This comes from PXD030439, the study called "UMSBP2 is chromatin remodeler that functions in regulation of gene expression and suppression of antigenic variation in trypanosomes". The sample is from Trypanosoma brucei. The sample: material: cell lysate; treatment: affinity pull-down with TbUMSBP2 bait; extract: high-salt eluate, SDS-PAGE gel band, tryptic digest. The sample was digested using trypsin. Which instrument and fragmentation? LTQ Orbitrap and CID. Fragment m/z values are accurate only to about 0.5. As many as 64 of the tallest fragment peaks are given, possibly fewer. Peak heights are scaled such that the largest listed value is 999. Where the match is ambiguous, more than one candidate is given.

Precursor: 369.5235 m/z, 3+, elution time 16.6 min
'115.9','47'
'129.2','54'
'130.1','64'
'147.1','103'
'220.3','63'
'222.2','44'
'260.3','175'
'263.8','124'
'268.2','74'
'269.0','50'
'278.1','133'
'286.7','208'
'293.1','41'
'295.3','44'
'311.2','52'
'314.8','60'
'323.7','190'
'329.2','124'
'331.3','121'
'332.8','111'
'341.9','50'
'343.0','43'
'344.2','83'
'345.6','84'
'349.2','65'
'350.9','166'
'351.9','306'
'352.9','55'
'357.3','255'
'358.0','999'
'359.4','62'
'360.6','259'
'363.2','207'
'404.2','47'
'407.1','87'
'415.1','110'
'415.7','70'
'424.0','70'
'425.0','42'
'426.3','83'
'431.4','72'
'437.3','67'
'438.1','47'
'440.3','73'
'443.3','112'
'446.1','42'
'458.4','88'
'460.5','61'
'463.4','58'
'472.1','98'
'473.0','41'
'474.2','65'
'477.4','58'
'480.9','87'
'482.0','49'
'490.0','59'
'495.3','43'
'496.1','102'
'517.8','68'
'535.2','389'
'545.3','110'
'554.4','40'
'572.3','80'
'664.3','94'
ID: KSINEC[Carbamidomethyl]DLK
Certainty: firm
Molecular formula: C45H79N13O17S | Calculated monoisotopic mass: 1105.5438 Da | Share of listed intensity explained: 27% | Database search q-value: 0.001
Fragment ions:
'115.9','47' "unknown"
'129.2','54' "unknown"
'130.1','64' "unknown"
'147.1','103' "y1+"
'220.3','63' "unknown"
'222.2','44' "b4++"
'260.3','175' "y2+"
'263.8','124' "unknown"
'268.2','74' "y4++"
'269.0','50' "unknown"
'278.1','133' "unknown"
'286.7','208' "b5++"
'293.1','41' "unknown"
'295.3','44' "unknown"
'311.2','52' "b3-H2O+"
'314.8','60' "unknown"
'323.7','190' "unknown"
'329.2','124' "b3+"
'331.3','121' "unknown"
'332.8','111' "y5++"
'341.9','50' "unknown"
'343.0','43' "unknown"
'344.2','83' "unknown"
'345.6','84' "unknown"
'349.2','65' "unknown"
'350.9','166' "unknown"
'351.9','306' "unknown"
'352.9','55' "unknown"
'357.3','255' "y3-H2O+"
'358.0','999' "unknown"
'359.4','62' "unknown"
'360.6','259' "unknown"
'363.2','207' "unknown"
'404.2','47' "unknown"
'407.1','87' "unknown"
'415.1','110' "unknown"
'415.7','70' "unknown"
'424.0','70' "unknown"
'425.0','42' "unknown"
'426.3','83' "unknown"
'431.4','72' "unknown"
'437.3','67' "unknown"
'438.1','47' "unknown"
'440.3','73' "unknown"
'443.3','112' "b4+"
'446.1','42' "unknown"
'458.4','88' "unknown"
'460.5','61' "unknown"
'463.4','58' "unknown"
'472.1','98' "unknown"
'473.0','41' "unknown"
'474.2','65' "unknown"
'477.4','58' "unknown"
'480.9','87' "b8++ or y8-H2O++"
'482.0','49' "unknown"
'490.0','59' "unknown"
'495.3','43' "unknown"
'496.1','102' "unknown"
'517.8','68' "unknown"
'535.2','389' "y4+"
'545.3','110' "unknown"
'554.4','40' "unknown"
'572.3','80' "b5+"
'664.3','94' "y5+"